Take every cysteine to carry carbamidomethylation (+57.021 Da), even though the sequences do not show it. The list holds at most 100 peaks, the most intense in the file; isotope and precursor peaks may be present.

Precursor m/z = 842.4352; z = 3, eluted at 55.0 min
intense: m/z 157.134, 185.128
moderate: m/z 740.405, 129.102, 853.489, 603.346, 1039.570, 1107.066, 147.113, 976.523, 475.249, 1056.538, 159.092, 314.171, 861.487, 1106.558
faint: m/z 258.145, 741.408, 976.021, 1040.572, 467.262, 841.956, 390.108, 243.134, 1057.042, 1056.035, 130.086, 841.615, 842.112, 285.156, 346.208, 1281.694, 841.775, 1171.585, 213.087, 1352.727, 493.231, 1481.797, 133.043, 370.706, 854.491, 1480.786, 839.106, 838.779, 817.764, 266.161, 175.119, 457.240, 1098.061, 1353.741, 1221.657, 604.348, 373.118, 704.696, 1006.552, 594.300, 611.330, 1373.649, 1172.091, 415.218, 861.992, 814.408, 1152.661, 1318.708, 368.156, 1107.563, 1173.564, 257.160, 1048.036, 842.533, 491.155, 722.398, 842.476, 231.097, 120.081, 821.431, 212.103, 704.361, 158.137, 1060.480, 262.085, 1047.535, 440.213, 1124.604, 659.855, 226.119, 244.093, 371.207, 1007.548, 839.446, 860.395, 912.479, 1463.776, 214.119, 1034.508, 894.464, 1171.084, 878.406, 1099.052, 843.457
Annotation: 157.134: a2; 185.128: b2; 740.405: y6; 129.102: y1-H2O; 853.489: y7; 603.346: y5; 1039.570: y8; 1107.066: y19 2+ M+1; 147.113: y1; 976.523: y17 2+ M+1; 475.249: y4; 1056.538: y18 2+ M+1; 159.092: imm(W); 314.171: b3; 861.487: y14 2+; 1106.558: y19 2+; 258.145: y2-NH3; 741.408: y6 M+1; 976.021: y17 2+; 1040.572: y8 M+1; 390.108: int CGGD; 243.134: int LE; 1057.042: y18 2+ M+2; 1056.035: y18 2+; 130.086: y1-NH3; 346.208: y3; 1281.694: y10; 1171.585: y20 2+ M+1; 213.087: int ET-H2O; 1352.727: y11; 1481.797: y12 M+1; 133.043: imm(C(cam)); 370.706: y6 2+; 854.491: y7 M+1; 1480.786: y12; 266.161: int HK; 457.240: y4-H2O; 1353.741: y11 M+1; 604.348: y5 M+1; 1373.649: b13; 1172.091: y20 2+ M+2; 415.218: b4; 861.992: y14 2+ M+1; 1152.661: y9; 1107.563: y19 2+ M+2; 1173.564: b11; 257.160: y2-H2O; 1048.036: y18-NH3 2+ M+1; 722.398: y6-H2O; 231.097: int ET; 158.137: a2 M+1; 262.085: int TC; 1047.535: y18-NH3 2+; 371.207: y6 2+ M+1; 1463.776: y12-NH3; 1171.084: y20 2+
Putative peptide: ALETCGGDLKQAEIWLHKEAQK
Confidence: almost certain, 99%
PTMs: only the fixed ones
Formula: C110H177N31O35S
Calculated monoisotopic mass: 2524.2744 Da
Error: +3.7 ppm
Bonds covered: 16 of 21
Protein: Elongation factor Ts, mitochondrial (TSFM, P43897)
Protein positions: 67-88
Organism: Homo sapiens
Neutral mass: 2524.284 Da
Order not fixed by the main ion series: A1-L2, G6-D8, L9-K10, A20-Q21

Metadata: Sample source (organism): Homo sapiens. Conditions of this sample: clinical group: histologically normal; time: fetal; material: ovary; extract: basic reversed-phase peptide fractionation; method: basic reversed-phase fractionation, LTQ Orbitrap Elite; fraction: 11. Protein cleavage by trypsin. Peptide fragmentation: HCD.